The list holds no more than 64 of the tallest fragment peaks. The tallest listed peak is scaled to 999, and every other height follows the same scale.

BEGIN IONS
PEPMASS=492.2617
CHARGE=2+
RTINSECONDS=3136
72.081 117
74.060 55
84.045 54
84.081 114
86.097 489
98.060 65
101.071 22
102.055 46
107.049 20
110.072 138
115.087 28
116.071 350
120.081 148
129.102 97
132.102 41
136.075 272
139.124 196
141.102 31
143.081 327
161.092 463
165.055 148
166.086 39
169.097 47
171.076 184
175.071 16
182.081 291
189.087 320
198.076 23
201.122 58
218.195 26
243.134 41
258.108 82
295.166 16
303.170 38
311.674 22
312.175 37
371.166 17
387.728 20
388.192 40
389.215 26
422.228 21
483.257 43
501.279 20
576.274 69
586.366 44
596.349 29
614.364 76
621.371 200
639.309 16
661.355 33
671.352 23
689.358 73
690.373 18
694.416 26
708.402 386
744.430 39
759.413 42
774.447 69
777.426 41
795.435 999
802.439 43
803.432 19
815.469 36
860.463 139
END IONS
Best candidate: STSSGRLLY, high, 99%
Modifications: none; Error: +0.5 ppm; Explained intensity: 59%; From protein: Insulin receptor substrate 1 (IRS1, P35568); Precursor neutral mass: 982.509 Da
Labelled peaks:
m/z 182.08: y1
m/z 295.17: y2
m/z 621.37: y5
m/z 708.40: y6
m/z 795.44: y7
m/z 189.09: b2
m/z 576.27: b6
m/z 689.36: b7
m/z 802.44: b8
m/z 777.43: y7-H2O
m/z 389.22: y7-H2O²⁺
m/z 171.08: b2-H2O
m/z 258.11: b3-H2O
m/z 671.35: b7-H2O
m/z 161.09: a2
m/z 774.45: a8
m/z 483.26: p-H2O²⁺
m/z 175.07: internal SS
m/z 388.19: internal SSGR
m/z 74.06: imm. T
m/z 86.10: imm. L/I
m/z 136.08: imm. Y

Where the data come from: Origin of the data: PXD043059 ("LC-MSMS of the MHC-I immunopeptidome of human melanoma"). The origin of the sample is Homo sapiens. Sample details: extract: MHC class I immunoprecipitated peptides. The peptides were analyzed without enzymatic digestion. Recorded on orbitrap.